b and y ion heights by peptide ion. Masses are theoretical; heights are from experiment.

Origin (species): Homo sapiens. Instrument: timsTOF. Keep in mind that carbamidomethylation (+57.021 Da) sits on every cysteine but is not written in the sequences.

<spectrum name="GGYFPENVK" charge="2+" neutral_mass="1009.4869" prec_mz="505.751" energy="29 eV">
<moz>278.114 360.224 425.182 489.267 586.320 733.388 765.320 896.451</moz>
<intensity>936 859 1855 445 9999 3481 1227 889</intensity>
<ion>"b3" "y3" "b4" "y4" "y5" "y6" "b7" "y7"</ion>
</spectrum>

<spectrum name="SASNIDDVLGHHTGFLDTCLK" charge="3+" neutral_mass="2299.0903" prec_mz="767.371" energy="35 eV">
<moz>246.108 260.197 360.151 420.228 473.235 521.275 555.265 588.262 623.794 664.824 693.335 702.829 749.877 799.411 802.358 832.905 856.925 890.418 896.455 914.438 915.442 953.476 970.980 972.463 1028.002 1054.524 1071.518 1077.500 1107.036 1191.583</moz>
<intensity>3471 2944 3659 2151 3056 2452 1584 4038 3359 6152 2340 3547 3811 3208 1434 3169 3850 3850 1472 9999 2793 2490 3508 4829 2113 3056 5283 2378 3056 1472</intensity>
<ion>"b3" "y2" "b4" "y3" "b5" "y4" "b11 2+" "b6" "b12 2+" "y11 2+" "y12 2+" "b14 2+" "y13 2+" "y14 2+" "b8" "b16 2+" "y15 2+" "b17 2+" "y7" "y16 2+" "b9" "y8" "y17 2+" "b10" "y18 2+" "y9" "y19 2+" "b20 2+" "y20 2+" "y10"</ion>
</spectrum>

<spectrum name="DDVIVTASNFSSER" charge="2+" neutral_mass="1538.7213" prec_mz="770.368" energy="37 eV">
<moz>231.061 330.130 391.194 443.214 478.226 542.282 625.294 643.330 714.367 739.337 826.369 897.406 915.442 998.454 1062.510 1097.522 1149.542 1210.606</moz>
<intensity>2739 3152 3242 9999 4292 7304 1506 2649 2192 2009 4018 3105 1689 4702 2282 6254 2146 4108</intensity>
<ion>"b2" "b3" "y3" "b4" "y4" "b5" "y5" "b6" "b7" "y6" "y7" "y8" "b9" "y9" "b10" "y10" "b11" "y11"</ion>
</spectrum>

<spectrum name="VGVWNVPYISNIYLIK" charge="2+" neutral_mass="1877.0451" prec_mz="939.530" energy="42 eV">
<moz>373.281 442.245 536.344 556.288 649.428 655.356 752.409 763.471 850.503 915.472 963.587 1028.556 1126.651 1223.703 1322.772 1436.815 1622.894</moz>
<intensity>1020 1308 1141 4870 1369 9999 928 487 2040 822 944 609 822 4870 792 822 518</intensity>
<ion>"y3" "b4" "y4" "b5" "y5" "b6" "b7" "y6" "y7" "b8" "y8" "b9" "y9" "y10" "y11" "y12" "y13"</ion>
</spectrum>

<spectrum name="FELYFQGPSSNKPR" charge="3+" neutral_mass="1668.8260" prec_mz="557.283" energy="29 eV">
<moz>272.172 277.118 390.202 393.217 421.728 485.757 514.310 553.266 559.291 640.823 688.374 697.365 761.886 785.426 842.448 970.506 982.467 1117.575 1280.638</moz>
<intensity>1355 3506 1378 2009 3083 9999 2103 2500 2477 3808 771 4462 1495 2453 2873 1892 584 1028 1262</intensity>
<ion>"y2" "b2" "b3" "y7 2+" "y8 2+" "y9 2+" "y4" "b4" "y10 2+" "y11 2+" "y6" "y12 2+" "y13 2+" "y7" "y8" "y9" "b8" "y10" "y11"</ion>
</spectrum>

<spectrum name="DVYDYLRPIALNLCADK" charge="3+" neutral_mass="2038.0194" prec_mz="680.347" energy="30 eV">
<moz>215.103 463.224 493.193 493.208 635.850 656.256 692.392 720.334 769.340 773.917 773.924 831.438 833.419 889.451 904.456 912.969 925.441 1114.593 1206.615</moz>
<intensity>8041 6435 4265 6572 9999 3635 4755 4614 2447 4196 5034 6855 5942 6991 4895 9857 3496 5244 3357</intensity>
<ion>"b2" "b7 2+" "b4" "y4" "y11 2+" "b5" "y12 2+" "y6" "b6" "b13 2+" "y13 2+" "y14 2+" "y7" "b15 2+" "y8" "y15 2+" "b7" "y10" "b10"</ion>
</spectrum>

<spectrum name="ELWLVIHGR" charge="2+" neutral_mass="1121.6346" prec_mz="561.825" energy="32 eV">
<moz>232.140 243.134 369.199 429.213 482.283 542.297 581.352 641.366 694.436 754.450 880.515 891.509 948.530 993.599</moz>
<intensity>1557 1837 2929 4470 737 567 9999 542 7128 711 4233 728 923 457</intensity>
<ion>"y2" "b2" "y3" "b3" "y4" "b4" "y5" "b5" "y6" "b6" "y7" "b7" "b8" "y8"</ion>
</spectrum>

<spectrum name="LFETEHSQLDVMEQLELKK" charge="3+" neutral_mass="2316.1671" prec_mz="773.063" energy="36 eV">
<moz>261.160 275.208 388.292 390.202 444.263 491.250 509.784 517.334 559.318 600.780 616.831 620.293 630.419 650.314 673.373 757.352 758.477 780.356 780.919 844.384 844.385 849.448 887.520 913.969 964.493 965.449 972.442 1018.560 1029.015 1085.526 1102.549 1117.629 1200.553 1232.656 1299.622 1345.740 1430.662</moz>
<intensity>5478 3161 2610 3457 4265 2536 4155 3823 3530 5512 5478 2646 1396 6616 3308 2905 2206 4375 1360 2315 1471 4963 9999 3603 5478 3125 2206 2206 3676 1139 4521 2942 2021 2096 2610 2096 2427</intensity>
<ion>"b2" "y2" "y3" "b3" "y7 2+" "b4" "y8 2+" "y4" "y9 2+" "b10 2+" "y10 2+" "b5" "y5" "b11 2+" "y11 2+" "b6" "y6" "b13 2+" "y13 2+" "b7" "b14 2+" "y14 2+" "y7" "y15 2+" "y16 2+" "b16 2+" "b8" "y8" "y17 2+" "b9" "y18 2+" "y9" "b10" "y10" "b11" "y11" "b12"</ion>
</spectrum>

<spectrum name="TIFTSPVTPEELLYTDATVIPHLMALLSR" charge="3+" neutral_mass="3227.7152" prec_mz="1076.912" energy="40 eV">
<moz>463.255 550.287 746.408 847.456 900.987 1037.592 1078.593 1191.641 1340.225 1383.741 1434.265</moz>
<intensity>4443 4665 4443 9330 9999 3776 8554 8666 6557 7553 8110</intensity>
<ion>"b4" "b5" "b7" "b8" "y16 2+" "y9" "y19 2+" "y21 2+" "y24 2+" "y25 2+" "y26 2+"</ion>
</spectrum>

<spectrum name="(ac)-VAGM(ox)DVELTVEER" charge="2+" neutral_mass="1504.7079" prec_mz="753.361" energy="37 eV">
<moz>304.162 532.273 633.320 746.404 875.447 974.515 1089.542 1293.599</moz>
<intensity>9999 3264 6113 6664 6738 6113 2500 7568</intensity>
<ion>"y2" "y4" "y5" "y6" "y7" "y8" "y9" "y11"</ion>
</spectrum>

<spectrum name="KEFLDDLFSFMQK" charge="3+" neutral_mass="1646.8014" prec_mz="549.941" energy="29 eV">
<moz>406.212 508.250 553.280 633.324 640.312 748.351 787.381 861.435 1008.504</moz>
<intensity>2719 5517 5678 4160 7519 9521 9999 6000 2400</intensity>
<ion>"y3" "y8 2+" "y4" "b5" "y5" "b6" "y6" "b7" "b8"</ion>
</spectrum>

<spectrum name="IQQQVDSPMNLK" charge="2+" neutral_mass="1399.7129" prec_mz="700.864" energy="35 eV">
<moz>242.150 260.197 370.208 498.267 597.336 602.333 689.365 712.362 799.394 804.392 903.460 1027.488 1031.519 1141.531 1159.578</moz>
<intensity>6928 7084 6850 2362 5195 9999 7245 4409 4646 6220 8422 3308 5825 2834 5746</intensity>
<ion>"b2" "y2" "b3" "b4" "b5" "y5" "y6" "b6" "b7" "y7" "y8" "b9" "y9" "b10" "y10"</ion>
</spectrum>